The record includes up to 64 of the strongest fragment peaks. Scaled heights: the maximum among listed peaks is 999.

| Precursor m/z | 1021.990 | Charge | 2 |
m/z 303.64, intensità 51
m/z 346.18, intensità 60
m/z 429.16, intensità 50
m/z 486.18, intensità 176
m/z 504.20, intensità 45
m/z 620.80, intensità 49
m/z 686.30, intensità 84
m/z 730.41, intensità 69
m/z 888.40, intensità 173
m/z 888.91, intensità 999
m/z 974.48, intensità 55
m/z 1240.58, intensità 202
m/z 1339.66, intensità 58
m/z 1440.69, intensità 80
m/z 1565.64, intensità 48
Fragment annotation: 1240.58 (y11), 486.18 (b5-H2O), 686.30 (b7-H2O), 1440.69 (y13), 346.18 (y3), 1339.66 (y12), 974.48 (y9), 429.16 (b4-H2O), 620.80 (y11²⁺), 504.20 (b5)
Likeliest peptide: [Acetyl]-TDSTGVTVHETEAVIDNGR
Assignment confidence: fairly confident
Alternative assignments: none
PTMs: acetylation on the N-terminus; Theoretical neutral mass: 2041.9552 Da; Bond coverage: 6 of 18; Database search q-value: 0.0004; Source protein: Polyribonucleotide nucleotidyltransferase (pnp, A0A9R0UBP2); Residues: 2-20; Taxon: Amycolatopsis mediterranei; Precursor neutral mass: 2041.965 Da; Order not shown by the fragments: T1-G5, H9-E10, T11-D16, N17-R19

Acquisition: Material from Amycolatopsis mediterranei S699 was analysed. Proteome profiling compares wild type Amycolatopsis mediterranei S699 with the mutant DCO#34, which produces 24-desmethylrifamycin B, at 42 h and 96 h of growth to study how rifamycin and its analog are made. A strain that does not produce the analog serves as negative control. Protease used: trypsin. Note that the instrument was Q Exactive.